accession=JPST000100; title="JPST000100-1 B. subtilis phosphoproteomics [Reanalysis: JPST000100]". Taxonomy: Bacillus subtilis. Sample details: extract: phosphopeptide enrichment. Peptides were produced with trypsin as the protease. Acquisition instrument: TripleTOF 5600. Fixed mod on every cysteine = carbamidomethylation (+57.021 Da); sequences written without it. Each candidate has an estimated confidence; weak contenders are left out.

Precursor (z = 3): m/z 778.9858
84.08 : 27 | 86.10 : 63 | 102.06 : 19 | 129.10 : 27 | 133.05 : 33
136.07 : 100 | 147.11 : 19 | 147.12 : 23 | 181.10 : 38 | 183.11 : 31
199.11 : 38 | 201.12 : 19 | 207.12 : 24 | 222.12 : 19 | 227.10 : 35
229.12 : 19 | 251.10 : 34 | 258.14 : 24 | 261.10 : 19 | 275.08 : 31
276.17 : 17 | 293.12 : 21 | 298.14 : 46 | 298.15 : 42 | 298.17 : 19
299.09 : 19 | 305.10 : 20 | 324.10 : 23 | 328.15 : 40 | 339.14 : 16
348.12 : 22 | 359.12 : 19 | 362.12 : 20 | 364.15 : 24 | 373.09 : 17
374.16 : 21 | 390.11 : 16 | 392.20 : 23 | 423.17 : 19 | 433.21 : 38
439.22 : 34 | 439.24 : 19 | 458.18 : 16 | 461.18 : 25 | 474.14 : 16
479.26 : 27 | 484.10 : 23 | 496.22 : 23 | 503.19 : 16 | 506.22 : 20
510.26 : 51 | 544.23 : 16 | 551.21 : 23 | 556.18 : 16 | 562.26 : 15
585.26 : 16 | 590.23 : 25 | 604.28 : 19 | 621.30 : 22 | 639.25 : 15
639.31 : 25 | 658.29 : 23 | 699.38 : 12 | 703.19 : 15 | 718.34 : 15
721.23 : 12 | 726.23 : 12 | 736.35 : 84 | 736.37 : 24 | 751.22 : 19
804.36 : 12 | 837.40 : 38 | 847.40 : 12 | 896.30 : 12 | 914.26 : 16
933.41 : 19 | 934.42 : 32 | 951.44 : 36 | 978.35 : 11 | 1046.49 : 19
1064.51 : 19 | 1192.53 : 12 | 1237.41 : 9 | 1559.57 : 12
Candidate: LDYCSNCNDELNTPEAYEK
Confidence in the match: 99%
Modified residues: only the fixed ones
Molecular formula: C96H143N25O39S2
Protein match: Glucose-6-phosphate 1-dehydrogenase (zwf, P54547)
Measured neutral mass: 2333.936 Da
Residues whose order the peaks leave open: L1-D2, Y3-S5, N6-E10, Y17-K19
Interpreted peaks: 439.22 is y3 | 510.26 is y4 | 639.31 is y5 | 736.35 is y6 | 837.40 is y7 | 951.44 is y8 | 1064.51 is y9 | 229.12 is b2 | 639.25 is b5 | 258.14 is y2-H2O | 718.34 is y6-H2O | 933.41 is y8-H2O | 934.42 is y8-NH3 | 896.30 is b7-NH3 | 201.12 is a2 | 328.15 is internal TPE | 359.12 is internal NDE | 364.15 is internal EAY | 84.08 is imm. K-NH3 | 86.10 is imm. L/I | 136.07 is imm. Y